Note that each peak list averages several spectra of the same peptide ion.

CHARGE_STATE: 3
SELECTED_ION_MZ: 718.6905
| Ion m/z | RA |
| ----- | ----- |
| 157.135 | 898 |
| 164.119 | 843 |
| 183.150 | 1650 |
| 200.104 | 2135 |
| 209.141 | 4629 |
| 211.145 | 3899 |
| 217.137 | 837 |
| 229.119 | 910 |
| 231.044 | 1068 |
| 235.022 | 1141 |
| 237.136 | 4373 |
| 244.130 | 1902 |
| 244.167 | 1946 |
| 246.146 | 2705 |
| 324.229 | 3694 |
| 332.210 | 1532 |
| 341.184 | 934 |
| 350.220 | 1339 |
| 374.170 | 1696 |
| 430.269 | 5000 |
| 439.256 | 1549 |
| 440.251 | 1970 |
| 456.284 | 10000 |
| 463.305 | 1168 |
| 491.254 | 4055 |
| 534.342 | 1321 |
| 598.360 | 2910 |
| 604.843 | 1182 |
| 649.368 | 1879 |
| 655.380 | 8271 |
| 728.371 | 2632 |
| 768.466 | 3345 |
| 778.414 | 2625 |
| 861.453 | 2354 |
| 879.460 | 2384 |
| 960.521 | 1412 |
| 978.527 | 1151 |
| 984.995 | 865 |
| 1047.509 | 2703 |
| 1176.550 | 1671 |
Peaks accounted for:
y(4)	430.269
y(6) +PA	598.360
y(7) +G	655.380
y(8) +I	768.466
y(9) +C(gsh)	1176.550
b(2) +HV	237.136
b(3) +L	350.220
b(4) +L	463.305
b(5) +A	534.342
b(6) +D	649.368
b(7) +E	778.414
b(8) +T	879.460
b(9) +V	978.527
b(3)-H2O	332.210
b(8)-H2O	861.453
b(9)-H2O	960.521
a(2)	209.141
Candidates:
1. HVLLADETVC(gsh)IGPAPSVK - 99%
PTMs: glutathionylation on C10; Elemental formula: C92H152N24O31S2; Monoisotopic mass: 2153.0497 Da; Bonds covered: 12 of 17; Taxon: Escherichia coli

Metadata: The origin of the sample is Escherichia coli. The experiment used HCD for fragmentation.